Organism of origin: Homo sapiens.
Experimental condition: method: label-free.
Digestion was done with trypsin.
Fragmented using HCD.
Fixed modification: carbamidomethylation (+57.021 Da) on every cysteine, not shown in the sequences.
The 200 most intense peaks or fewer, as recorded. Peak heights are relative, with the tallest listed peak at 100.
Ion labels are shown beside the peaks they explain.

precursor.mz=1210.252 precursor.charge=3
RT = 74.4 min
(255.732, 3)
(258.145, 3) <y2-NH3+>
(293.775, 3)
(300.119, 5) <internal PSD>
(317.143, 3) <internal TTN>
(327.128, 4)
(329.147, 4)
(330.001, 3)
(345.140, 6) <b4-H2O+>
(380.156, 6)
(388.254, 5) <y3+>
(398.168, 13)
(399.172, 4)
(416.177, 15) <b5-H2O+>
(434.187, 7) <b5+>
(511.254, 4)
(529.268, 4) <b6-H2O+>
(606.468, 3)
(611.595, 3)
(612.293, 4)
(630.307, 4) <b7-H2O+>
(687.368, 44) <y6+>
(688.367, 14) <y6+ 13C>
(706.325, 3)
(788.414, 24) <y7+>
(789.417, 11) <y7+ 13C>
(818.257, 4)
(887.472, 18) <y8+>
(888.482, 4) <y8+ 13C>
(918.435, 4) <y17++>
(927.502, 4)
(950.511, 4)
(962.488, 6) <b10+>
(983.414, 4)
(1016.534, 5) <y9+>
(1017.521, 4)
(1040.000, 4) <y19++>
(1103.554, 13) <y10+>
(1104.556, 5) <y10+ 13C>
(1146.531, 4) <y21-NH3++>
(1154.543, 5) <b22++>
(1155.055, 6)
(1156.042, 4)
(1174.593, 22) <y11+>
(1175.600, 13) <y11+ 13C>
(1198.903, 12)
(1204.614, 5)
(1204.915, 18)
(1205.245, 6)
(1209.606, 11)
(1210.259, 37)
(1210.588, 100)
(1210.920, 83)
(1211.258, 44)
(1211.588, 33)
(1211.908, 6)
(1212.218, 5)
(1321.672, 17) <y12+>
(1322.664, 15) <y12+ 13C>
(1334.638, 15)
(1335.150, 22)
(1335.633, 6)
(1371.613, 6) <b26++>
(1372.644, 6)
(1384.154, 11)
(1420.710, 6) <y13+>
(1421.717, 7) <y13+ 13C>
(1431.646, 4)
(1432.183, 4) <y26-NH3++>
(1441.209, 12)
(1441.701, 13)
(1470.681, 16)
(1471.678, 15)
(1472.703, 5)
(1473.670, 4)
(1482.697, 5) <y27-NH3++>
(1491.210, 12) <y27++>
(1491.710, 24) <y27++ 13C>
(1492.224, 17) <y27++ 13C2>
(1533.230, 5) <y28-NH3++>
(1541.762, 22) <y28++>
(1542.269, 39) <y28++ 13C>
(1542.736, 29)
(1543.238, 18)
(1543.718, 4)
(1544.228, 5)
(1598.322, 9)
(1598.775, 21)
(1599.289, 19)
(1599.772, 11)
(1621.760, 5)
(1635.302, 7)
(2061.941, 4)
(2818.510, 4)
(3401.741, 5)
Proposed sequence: SSSTALTTNVTEQTEKDGDKDVFASEVTPSDLQK
Match probability: 90%
Modified residues: none | Chemical formula: C151H246N40O63 | Explained intensity: 37% | Backbone bonds with an ion: 15 of 33 | Observed mass: 3627.734 Da | Order taken from the database: S1-A5, T8-V10, T11-E15, K16-D17, G18-D21, P29-D31, L32-K34